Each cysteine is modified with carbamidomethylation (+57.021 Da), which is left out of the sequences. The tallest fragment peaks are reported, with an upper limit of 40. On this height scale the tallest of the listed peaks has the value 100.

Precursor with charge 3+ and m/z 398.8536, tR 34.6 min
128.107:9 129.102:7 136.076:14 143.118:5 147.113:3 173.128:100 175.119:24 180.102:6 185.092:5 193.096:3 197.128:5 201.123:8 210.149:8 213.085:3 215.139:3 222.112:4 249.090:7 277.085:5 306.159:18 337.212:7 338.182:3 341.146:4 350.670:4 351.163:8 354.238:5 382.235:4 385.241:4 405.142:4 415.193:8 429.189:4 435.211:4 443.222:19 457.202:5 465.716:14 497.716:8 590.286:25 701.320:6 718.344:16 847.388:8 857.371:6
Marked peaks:
173.128,a2
590.286,y4
175.119,y1
443.222,y3
306.159,y2
718.344,y5
465.716,y7-CH4SO²⁺
351.163,y5-NH3²⁺
847.388,y6
201.123,b2
497.716,y7²⁺
415.193,y6-H2O²⁺
249.090,internal M[Oxidation]E-CO
701.320,y5-NH3
277.085,internal M[Oxidation]E
222.112,y3²⁺
405.142,internal M[Oxidation]EQ
Peptide matches: {"SIM[Oxidation]EQFHMR": 0.99}
Calculated monoisotopic mass: 1193.5321 Da | Intensity explained: 69% | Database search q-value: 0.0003 | Protein: Gamma-crystallin S (CRYGS, P22914) | Organism: Homo sapiens | Neutral mass: 1193.539 Da

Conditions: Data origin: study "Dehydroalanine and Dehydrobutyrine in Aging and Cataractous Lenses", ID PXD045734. Biological source: Homo sapiens. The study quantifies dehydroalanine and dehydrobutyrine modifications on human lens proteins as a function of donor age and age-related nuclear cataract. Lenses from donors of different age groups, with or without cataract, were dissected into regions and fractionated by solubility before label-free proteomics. Sample conditions: material: lens fiber cells; extract: urea-insoluble fraction; lens region: inner nucleus. Proteins were cut into peptides with trypsin. Setup: Q Exactive, HCD.